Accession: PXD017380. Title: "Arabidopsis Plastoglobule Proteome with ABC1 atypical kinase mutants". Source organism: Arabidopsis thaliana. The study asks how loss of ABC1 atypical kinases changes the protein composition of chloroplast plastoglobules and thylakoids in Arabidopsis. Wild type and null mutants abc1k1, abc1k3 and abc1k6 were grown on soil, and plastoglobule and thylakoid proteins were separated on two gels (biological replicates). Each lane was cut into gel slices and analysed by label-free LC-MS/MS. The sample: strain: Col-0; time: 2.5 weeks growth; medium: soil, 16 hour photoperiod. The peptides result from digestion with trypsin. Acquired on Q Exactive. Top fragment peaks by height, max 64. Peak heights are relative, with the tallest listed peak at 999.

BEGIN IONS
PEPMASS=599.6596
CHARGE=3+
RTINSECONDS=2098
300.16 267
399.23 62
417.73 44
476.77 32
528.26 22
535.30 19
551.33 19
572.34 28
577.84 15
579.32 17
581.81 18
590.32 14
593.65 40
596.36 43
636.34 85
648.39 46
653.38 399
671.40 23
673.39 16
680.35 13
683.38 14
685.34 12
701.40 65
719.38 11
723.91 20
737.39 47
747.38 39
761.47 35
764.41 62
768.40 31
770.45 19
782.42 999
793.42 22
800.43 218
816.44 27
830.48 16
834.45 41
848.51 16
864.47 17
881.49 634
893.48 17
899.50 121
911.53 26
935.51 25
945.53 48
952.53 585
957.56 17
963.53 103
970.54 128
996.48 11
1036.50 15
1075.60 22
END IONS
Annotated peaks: y8++ 417.73, b5 535.30, y6-CH4SO 572.34, y5 579.32, precursor-H2O+++ 593.65, y6 636.34, b6 648.39, y7-CH4SO 673.39, y7-H2O 719.38, y7 737.39, b7 761.47, y8-CH4SO 770.45, y8-H2O 816.44, y8 834.45, b8 848.51, b9-H2O 945.53, b9 963.53, y10 1036.50
Top candidate: GLINHLISDPTGATM(ox)IK [very likely, 90%]
Chemical formula: C78H133N21O25S | Theoretical neutral mass: 1795.9502 Da | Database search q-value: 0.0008